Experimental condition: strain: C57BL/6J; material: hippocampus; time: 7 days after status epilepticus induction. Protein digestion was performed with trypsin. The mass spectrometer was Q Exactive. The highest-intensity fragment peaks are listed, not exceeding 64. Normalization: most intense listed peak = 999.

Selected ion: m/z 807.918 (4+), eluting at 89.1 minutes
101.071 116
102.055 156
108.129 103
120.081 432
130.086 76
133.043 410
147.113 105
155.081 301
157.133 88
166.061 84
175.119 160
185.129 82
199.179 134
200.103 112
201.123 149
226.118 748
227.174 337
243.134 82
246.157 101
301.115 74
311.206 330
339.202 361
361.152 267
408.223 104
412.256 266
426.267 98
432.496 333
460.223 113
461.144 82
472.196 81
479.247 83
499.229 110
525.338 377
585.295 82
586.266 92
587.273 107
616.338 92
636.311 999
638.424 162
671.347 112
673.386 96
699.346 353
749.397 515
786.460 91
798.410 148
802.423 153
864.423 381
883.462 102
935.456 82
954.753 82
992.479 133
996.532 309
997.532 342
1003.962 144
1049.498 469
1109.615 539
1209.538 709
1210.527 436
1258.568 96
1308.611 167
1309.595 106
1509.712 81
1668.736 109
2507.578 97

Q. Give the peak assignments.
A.
636.311 → y6
226.118 → int PGA
1209.538 → y12
1109.615 → b10
749.397 → y7
1049.498 → y11
133.043 → C(cam) immonium
864.423 → y8
525.338 → b5
339.202 → int LPGA
997.532 → b9 13C
227.174 → b2
996.532 → b9
155.081 → int PG
361.152 → int IC(+57.02)S
412.256 → int IAQV
1308.611 → y13
638.424 → b6
175.119 → y1
102.055 → E immonium
201.123 → int SL
1003.962 → y20^2
199.179 → a2
992.479 → y10
101.071 → Q immonium
460.223 → int C(+57.02)SLV
200.103 → int AQ
499.229 → int PGAIC(+57.02)
1668.736 → y16
246.157 → y2
426.267 → b4
586.266 → int PGAIC(+57.02)S
157.133 → int IA-CO
185.129 → int IA
243.134 → int LE
935.456 → y9
301.115 → int GGAD

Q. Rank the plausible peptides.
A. IIAQVLEDNLLPGAIC(+57.02)SLVC(+57.02)GGADIGTTMAR (confidence 0.99)

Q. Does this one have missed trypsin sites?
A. No, none.

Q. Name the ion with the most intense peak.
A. The ion y6 accounts for m/z 636.311: the last 6 residues (GTTMAR), charge 1+.

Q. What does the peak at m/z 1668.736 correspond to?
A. Identity of m/z 1668.736: y16 - the last 16 residues (CSLVCGGADIGTTMAR), charge 1+.

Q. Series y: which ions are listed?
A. y1, y2, y6, y7, y8, y9, y10, y11, y12, y13, y16 and y20.